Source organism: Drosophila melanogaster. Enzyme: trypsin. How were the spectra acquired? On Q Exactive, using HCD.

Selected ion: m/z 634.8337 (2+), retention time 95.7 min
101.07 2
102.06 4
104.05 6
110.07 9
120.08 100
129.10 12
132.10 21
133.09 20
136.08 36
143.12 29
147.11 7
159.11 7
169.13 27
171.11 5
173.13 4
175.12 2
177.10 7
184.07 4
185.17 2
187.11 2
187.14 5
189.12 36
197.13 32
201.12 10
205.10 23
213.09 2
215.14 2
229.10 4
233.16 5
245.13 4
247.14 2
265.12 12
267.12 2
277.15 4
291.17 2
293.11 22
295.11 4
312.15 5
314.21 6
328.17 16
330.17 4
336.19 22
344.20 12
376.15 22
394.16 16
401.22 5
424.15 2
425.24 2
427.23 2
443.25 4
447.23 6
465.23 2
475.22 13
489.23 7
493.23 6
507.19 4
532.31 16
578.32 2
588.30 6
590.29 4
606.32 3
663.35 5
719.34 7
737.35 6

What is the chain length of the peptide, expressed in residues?
A total of 11 residues.

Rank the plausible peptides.
YETVIMPVFGI
Probability correct: 0.99

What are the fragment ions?
imm E: 102.06
imm M: 104.05
imm F: 120.08
y(1): 132.10
imm Y: 136.08
internal PV-CO: 169.13
y(2)-H2O: 171.11
internal TV-CO: 173.13
internal FG-CO: 177.10
y(2): 189.12
internal PV: 197.13
internal TV: 201.12
internal FG: 205.10
internal MP: 229.10
internal IM: 245.13
internal VF: 247.14
a(2): 265.12
b(2): 293.11
internal ETV-H2O: 312.15
internal TVI: 314.21
internal MPV: 328.17
internal ETV: 330.17
y(3): 336.19
internal VIM: 344.20
b(3)-H2O: 376.15
b(3): 394.16
internal PVFG: 401.22
internal ETVI: 443.25
a(4): 465.23
b(4)-H2O: 475.22
b(4): 493.23
y(5): 532.31
b(5)-H2O: 588.30
y(6): 663.35
b(6)-H2O: 719.34
b(6): 737.35

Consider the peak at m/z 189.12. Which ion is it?
The peak at m/z 189.12 belongs to y(2), i.e. the last 2 residues (GI), charge 1+.

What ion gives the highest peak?
m/z 120.08 is imm F: the immonium ion of phenylalanine.

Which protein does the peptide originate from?
FACT complex subunit spt16 (dre4, Q8IRG6), residues 541 to 551.

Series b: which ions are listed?
b2, b3, b4 and b6.